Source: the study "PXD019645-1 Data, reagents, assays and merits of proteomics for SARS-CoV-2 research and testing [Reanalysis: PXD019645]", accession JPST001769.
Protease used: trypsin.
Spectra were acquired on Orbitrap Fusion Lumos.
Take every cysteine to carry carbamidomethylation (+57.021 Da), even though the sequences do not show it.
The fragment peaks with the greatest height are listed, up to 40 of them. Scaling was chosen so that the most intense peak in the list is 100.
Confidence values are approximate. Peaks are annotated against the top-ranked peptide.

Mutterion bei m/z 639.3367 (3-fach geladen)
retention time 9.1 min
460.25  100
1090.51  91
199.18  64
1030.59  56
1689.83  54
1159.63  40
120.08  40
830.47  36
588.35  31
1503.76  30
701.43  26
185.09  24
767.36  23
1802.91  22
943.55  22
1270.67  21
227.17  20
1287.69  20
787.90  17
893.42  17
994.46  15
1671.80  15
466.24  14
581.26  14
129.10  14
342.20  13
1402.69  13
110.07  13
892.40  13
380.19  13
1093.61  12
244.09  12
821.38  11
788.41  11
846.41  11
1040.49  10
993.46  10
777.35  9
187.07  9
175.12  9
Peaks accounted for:
y1: 175.12
y4: 460.25
y5: 588.35
y6: 701.43
y7: 830.47
y8: 943.55
y9: 1030.59
y10: 1159.63
y11: 1287.69
y13: 1503.76
y14++: 787.90
y15: 1689.83
y16: 1802.91
b2: 227.17
b3: 342.20
y11-NH3: 1270.67
y15-H2O: 1671.80
a2: 199.18
int. DA: 187.07
int. DQ: 244.09
Match: ILDATDQESLELKPTSR (99%)
Modified residues: none; Molecular formula: C81H138N22O31; Measured neutral mass: 1914.988 Da; Residues whose order the peaks leave open: T5-D6, P14-S16